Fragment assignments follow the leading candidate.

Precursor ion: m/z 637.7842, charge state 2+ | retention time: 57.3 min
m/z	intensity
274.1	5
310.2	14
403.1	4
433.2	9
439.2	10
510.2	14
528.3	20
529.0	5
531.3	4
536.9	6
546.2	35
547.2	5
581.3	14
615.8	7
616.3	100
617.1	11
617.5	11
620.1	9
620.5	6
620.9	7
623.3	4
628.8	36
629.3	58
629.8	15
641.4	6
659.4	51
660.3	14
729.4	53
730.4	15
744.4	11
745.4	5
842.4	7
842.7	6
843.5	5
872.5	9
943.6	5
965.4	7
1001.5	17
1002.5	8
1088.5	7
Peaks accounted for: 310.2 y2, 439.2 y3, 510.2 y4, 581.3 y5, 744.4 y6, 872.5 y7, 1001.5 y8, 1088.5 y9, 274.1 b2, 403.1 b3, 531.3 b4, 965.4 b8, 628.8 parent-H2O++, 745.4 y6 M+1, 1002.5 y8 M+1
Best match: WSEQYAAEYK (confidence 99%)
Mods: none | Calculated mass: 1273.5615 Da | Precursor error: -6.0 ppm | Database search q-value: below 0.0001 | Observed mass: 1273.554 Da

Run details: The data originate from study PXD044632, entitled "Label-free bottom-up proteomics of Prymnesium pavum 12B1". Species: Prymnesium parvum. Sample details: strain: 12B1; material: lyophilized cell pellet; extract: tryptic peptides (urea/SDS lysate). Protease for the digest: trypsin. The peptide ions were fragmented by CID; the mass spectrometer was Orbitrap Fusion. Fragment masses are of low resolution, good to about 0.5 m/z.